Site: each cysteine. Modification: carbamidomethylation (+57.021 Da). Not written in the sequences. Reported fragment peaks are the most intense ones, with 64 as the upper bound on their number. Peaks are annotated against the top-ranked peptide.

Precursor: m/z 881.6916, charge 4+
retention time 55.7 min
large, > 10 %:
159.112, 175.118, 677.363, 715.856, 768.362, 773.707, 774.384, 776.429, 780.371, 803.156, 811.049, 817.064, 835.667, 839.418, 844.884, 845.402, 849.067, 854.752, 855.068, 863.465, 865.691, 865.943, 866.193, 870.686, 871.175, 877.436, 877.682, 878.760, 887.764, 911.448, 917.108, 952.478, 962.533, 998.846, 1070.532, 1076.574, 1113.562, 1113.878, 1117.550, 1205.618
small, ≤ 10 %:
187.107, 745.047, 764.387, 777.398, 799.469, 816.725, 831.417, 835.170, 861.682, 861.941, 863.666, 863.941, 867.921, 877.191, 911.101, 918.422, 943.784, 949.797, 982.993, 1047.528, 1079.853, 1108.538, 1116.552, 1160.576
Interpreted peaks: y1 at 175.12, y5 at 677.36, y6 at 776.43, y7 at 863.47, y8 at 962.53, y9 at 1076.57, y10 at 1205.62, y16++ at 982.99, y17++ at 1047.53, y19+++ at 777.40, y24+++ at 952.48, y28++++ at 835.17, b2 at 187.11, b7 at 768.36, b13++ at 715.86, b14++ at 780.37, b15++ at 844.88, b16++ at 918.42, b20+++ at 773.71, b21+++ at 816.73, b22+++ at 854.75, b23+++ at 887.76, b25+++ at 949.80, y7-CH4SO at 799.47, a2 at 159.11, prec-CH4SO++++ at 865.69, prec-H2O++++ at 877.19, prec-NH3++++ at 877.44, prec-CH4SO++++ iso1 at 865.94, prec-CH4SO++++ iso2 at 866.19, prec-NH3++++ iso1 at 877.68
Peptide call: SVEDTHVQIGQVHEEFKQNIENVSVEM[+15.9949]LLR
Certainty: very high
Other candidates: none close
Formula: C151H243N43O52S | Protein match: F-BAR domain only protein 1 (FCHO1, O14526) | Residues: 221-250 | Taxon: Homo sapiens | Neutral mass: 3522.737 Da | Stretches of unproven order: S1-V2, E3-H6, Q8-Q11, V12-H13, K17-I20, E26-L29

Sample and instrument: The sample was taken from Homo sapiens. Which fragmentation method? HCD.